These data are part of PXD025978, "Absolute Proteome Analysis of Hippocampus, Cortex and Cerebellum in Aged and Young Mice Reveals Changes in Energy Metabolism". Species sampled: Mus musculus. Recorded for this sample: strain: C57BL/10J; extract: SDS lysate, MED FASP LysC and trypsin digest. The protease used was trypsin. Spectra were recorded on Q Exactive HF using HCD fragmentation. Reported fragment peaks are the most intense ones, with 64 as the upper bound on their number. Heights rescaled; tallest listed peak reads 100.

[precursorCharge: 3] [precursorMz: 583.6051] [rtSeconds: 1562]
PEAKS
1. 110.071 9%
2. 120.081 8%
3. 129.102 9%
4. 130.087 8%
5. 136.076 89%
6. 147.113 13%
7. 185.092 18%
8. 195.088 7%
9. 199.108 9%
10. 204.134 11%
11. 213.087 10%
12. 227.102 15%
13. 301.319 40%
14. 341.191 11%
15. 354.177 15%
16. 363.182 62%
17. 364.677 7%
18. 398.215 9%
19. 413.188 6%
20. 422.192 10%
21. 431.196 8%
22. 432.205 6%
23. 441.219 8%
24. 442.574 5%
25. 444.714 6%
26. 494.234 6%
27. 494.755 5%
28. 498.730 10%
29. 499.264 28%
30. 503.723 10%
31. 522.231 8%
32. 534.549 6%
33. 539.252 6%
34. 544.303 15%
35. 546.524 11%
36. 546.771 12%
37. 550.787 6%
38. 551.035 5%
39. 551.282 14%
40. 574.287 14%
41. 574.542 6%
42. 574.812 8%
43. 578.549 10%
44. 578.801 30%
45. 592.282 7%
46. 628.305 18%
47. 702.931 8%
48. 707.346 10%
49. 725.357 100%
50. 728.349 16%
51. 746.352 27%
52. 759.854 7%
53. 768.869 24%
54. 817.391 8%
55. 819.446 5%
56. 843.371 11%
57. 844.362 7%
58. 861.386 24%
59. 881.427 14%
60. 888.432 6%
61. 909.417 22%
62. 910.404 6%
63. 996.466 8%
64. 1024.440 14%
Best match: DPGFRNSSYPETGHGK (prob. 99%)
Mods: none
Molecular formula: C75H109N23O26
Calculated mass: 1747.7914 Da
Precursor mass error: +1.2 ppm
Intensity explained: 63%
Backbone bonds with an ion: 10 of 15
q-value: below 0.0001
Source protein: Cyclin-dependent kinase 17 (Cdk17, Q8K0D0)
Location: 500-515
Protein's organism: Mus musculus
Precursor neutral mass: 1747.793 Da
Residues the ladder does not order: G3-S8
Assignments:
- 725.357: y7+
- 136.076: imm. Y
- 363.182: y7++
- 499.264: y5+
- 768.869: y14++
- 861.386: b8+
- 185.092: a2+
- 628.305: y6+
- 354.177: y7-H2O++
- 227.102: int PE
- 1024.440: b9+
- 147.113: y1+
- 843.371: b8-H2O+
- 341.191: y3+
- 204.134: y2+
- 422.192: b8-H2O++
- 707.346: y7-H2O+
- 213.087: b2+
- 503.723: b9-H2O++
- 129.102: y1-H2O+
- 398.215: y4+
- 110.071: imm. H
- 199.108: int PE-CO
- 431.196: b8++
- 522.231: int PETGH
- 817.391: y15++
- 130.087: y1-NH3+
- 120.081: imm. F
- 844.362: b8-NH3+
- 195.088: int GH
- 759.854: y14-H2O++
- 444.714: y8++